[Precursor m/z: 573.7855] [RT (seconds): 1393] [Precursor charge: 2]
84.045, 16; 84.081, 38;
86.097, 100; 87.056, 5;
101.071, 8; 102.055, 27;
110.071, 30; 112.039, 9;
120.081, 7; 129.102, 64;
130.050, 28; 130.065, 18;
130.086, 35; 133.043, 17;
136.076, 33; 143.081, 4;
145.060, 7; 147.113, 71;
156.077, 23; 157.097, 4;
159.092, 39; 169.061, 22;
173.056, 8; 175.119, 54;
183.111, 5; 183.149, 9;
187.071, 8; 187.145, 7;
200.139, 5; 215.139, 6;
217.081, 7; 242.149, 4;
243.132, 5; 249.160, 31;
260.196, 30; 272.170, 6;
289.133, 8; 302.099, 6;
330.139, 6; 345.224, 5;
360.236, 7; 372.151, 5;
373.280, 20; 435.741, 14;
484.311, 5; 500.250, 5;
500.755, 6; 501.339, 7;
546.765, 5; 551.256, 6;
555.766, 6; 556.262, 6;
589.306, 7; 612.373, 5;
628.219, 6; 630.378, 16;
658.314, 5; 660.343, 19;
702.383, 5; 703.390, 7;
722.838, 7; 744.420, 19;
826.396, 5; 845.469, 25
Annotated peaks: {"147.113": "y1 +K", "260.196": "y2 +L", "373.280": "y3 +L", "501.339": "y4 +Q", "630.378": "y5 +E", "744.420": "y6 +N", "845.469": "y7 +T", "130.050": "b1 +[Acetyl]-S", "187.071": "b2 +G", "302.099": "b3 +D", "129.102": "y1-18", "130.086": "y1-17", "484.311": "y4-17", "612.373": "y5-18", "500.755": "y9-17^2", "169.061": "b2-18", "628.219": "b6-18", "102.055": "a1", "145.060": "int. GD-28", "173.056": "int. GD", "217.081": "int. DT", "242.149": "int. QL", "372.151": "int. NEQ", "84.045": "Imm-E-18", "84.081": "Imm-K-17", "86.097": "Imm-L/I", "87.056": "Imm-N", "101.071": "Imm-Q"}
Top hit: [Acetyl]-SGDTNEQLLK
Conf.: 0.99
PTMs: acetylation on the N-terminus; Calculated monoisotopic mass: 1145.5564 Da; Bonds covered: 9 of 9; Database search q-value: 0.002; Observed mass: 1145.556 Da

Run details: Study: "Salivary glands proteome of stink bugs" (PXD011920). Proteins were digested with trypsin. The instrument in this experiment was Q Exactive Plus.